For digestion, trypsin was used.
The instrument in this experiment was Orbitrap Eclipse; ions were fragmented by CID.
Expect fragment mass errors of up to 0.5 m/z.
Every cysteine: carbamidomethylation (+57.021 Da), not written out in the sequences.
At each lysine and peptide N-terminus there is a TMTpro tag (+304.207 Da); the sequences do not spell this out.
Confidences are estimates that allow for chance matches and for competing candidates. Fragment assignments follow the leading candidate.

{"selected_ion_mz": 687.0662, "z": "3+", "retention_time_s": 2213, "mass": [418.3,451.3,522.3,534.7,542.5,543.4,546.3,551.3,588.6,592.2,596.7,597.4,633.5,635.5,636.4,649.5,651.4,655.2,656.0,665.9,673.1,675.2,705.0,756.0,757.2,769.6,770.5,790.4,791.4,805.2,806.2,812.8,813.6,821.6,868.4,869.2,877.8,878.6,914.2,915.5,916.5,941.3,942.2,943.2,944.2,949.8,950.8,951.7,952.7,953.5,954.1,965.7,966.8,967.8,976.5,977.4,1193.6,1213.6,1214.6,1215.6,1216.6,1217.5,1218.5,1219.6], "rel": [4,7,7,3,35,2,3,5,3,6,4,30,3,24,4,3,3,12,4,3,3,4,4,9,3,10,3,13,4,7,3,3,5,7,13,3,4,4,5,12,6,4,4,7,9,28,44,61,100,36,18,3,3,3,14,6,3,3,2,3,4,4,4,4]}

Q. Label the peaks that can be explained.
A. 451.3 is y1 +K, 522.3 is y2 +A, 651.4 is y3 +E, 542.5 is y4++ +K, 635.5 is y6++ +AD, 821.6 is y9++ +QED, 418.3 is b1 +L, 546.3 is b2 +Q, 790.4 is b4 +ED, 976.5 is b6 +AD, 705.0 is b7++ +K, 769.6 is b8++ +E, 791.4 is b4 M+1, 977.4 is b6 M+1

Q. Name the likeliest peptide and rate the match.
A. LQEDADKEAK (high)

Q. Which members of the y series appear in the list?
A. y1, y2, y3, y4, y6 and y9.